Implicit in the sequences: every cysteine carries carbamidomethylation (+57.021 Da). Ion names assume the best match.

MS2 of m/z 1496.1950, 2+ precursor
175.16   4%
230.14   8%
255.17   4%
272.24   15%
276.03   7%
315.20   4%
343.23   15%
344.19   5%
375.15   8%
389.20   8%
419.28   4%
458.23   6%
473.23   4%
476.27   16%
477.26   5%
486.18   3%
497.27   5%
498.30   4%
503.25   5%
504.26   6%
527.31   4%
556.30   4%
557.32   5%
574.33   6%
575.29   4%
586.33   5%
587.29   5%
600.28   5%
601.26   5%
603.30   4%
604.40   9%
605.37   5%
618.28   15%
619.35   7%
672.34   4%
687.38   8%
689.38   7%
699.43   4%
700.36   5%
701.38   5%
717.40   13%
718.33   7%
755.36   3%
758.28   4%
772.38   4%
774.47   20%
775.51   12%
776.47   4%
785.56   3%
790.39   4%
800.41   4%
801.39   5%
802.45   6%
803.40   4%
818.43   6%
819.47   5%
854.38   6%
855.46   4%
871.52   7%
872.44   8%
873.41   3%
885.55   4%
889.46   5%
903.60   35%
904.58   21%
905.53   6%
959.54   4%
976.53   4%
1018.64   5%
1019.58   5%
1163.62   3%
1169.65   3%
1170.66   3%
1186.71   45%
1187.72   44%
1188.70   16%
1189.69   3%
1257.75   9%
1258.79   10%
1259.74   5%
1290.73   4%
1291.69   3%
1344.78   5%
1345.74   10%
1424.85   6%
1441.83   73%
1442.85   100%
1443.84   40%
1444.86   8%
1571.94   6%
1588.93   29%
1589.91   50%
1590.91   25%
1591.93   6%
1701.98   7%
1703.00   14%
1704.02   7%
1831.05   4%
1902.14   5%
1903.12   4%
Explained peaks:
1441.83	y_14
1186.71	y_11
903.60	y_8
1588.93	y_15
904.58	y_8 13C
774.47	y_7
476.27	y_4
272.24	y_2
343.23	b_3
618.28	b_5
717.40	b_6 or y_6
775.51	y_7 13C
604.40	y_5
1257.75	y_12
230.14	b_2
872.44	b_8-NH3
871.52	b_8-H2O
1701.98	y_16
689.38	a_6
619.35	b_5 13C
818.43	b_7
458.23	y_4-H2O
700.36	b_6-NH3
600.28	b_5-H2O
503.25	b_4
477.26	y_4 13C
1018.64	y_9
889.46	b_8
1344.78	y_13
586.33	y_5-H2O
801.39	b_7-NH3
885.55	y_8-H2O
800.41	b_7-H2O
1290.73	b_12
255.17	y_2-NH3
175.16	y_1
315.20	a_3
790.39	a_7
419.28	y_3
959.54	b_9-NH3
976.53	b_9
486.18	b_4-NH3
873.41	b_8-NH3 13C
1291.69	b_12 13C
1169.65	y_11-NH3
Plausible peptides:
* NDLCDVTASDAQIFPSAPADEGLQGFPR [99%]
Modified residues: only the fixed ones; Error: +1.3 ppm; Measured neutral mass: 2990.375 Da

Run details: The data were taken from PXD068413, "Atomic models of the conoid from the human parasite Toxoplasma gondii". Taxonomy: Toxoplasma gondii. The digestion used trypsin. Data acquired on Orbitrap Eclipse. Fragment masses are of low resolution, good to about 0.5 m/z.